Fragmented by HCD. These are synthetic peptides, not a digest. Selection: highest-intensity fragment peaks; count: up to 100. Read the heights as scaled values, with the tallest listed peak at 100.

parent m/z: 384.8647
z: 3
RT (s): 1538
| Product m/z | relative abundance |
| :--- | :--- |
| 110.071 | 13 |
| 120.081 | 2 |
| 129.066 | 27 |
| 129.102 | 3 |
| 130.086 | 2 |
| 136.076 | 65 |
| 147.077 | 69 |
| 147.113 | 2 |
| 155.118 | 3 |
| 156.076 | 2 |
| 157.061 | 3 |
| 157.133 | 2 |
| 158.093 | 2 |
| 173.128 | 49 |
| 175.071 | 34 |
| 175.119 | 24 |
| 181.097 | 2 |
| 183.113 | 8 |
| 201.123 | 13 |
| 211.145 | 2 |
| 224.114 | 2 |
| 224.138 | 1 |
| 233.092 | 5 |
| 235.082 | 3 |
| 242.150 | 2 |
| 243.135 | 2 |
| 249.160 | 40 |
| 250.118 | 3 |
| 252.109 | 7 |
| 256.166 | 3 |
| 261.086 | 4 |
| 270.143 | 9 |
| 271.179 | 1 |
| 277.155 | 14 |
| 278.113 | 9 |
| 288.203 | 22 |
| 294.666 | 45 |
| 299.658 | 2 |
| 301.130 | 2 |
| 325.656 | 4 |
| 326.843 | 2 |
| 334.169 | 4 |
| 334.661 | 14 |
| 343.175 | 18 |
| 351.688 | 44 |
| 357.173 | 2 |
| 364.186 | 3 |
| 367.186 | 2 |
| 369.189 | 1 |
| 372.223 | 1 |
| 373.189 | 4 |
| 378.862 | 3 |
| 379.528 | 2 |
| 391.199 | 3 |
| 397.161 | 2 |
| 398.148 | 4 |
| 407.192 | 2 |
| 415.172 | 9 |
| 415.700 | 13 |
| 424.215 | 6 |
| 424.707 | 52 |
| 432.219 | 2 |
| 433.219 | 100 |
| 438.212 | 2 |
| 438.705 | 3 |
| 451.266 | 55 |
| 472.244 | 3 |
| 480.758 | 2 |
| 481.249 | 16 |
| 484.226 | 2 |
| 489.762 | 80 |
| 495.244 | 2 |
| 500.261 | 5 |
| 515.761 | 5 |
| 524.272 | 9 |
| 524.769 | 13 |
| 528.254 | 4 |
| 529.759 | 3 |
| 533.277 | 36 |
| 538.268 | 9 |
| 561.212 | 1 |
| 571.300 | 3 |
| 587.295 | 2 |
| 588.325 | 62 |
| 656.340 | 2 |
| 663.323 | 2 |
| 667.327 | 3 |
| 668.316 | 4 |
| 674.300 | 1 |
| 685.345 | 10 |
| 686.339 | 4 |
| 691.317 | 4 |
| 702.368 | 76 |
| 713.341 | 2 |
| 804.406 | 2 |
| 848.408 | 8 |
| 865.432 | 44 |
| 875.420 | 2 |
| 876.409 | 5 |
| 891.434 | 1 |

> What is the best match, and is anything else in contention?
SSLYNHYLR - 99%

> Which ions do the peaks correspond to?
* 433.219 = y6(2+)
* 489.762 = y7(2+)
* 702.368 = y5
* 147.077 = a2
* 136.076 = Y immonium
* 588.325 = y4
* 451.266 = y3
* 424.707 = y6-17(2+)
* 173.128 = internal SL-28
* 294.666 = y4(2+)
* 865.432 = y6
* 351.688 = y5(2+)
* 249.160 = internal LY-28
* 533.277 = y8(2+)
* 175.071 = b2
* 175.119 = y1
* 288.203 = y2
* 343.175 = y5-17(2+)
* 481.249 = y7-17(2+)
* 277.155 = internal LY
* 110.071 = H immonium
* 524.769 = y8-17(2+)
* 201.123 = internal SL
* 685.345 = y5-17
* 278.113 = internal YN
* 415.172 = internal YNH
* 270.143 = b3-18
* 524.272 = y8-18(2+)
* 848.408 = y6-17
* 183.113 = internal SL-18
* 252.109 = internal NH
* 528.254 = internal LYNH
* 157.061 = b2-18
* 391.199 = internal LYN
* 571.300 = y4-17
* 364.186 = internal SLY
* 378.862 = prec-18(3+)
* 250.118 = internal YN-28
* 301.130 = internal HY
* 224.114 = internal NH-28
* 326.843 = y7(3+)
* 158.093 = y1-17
* 271.179 = y2-17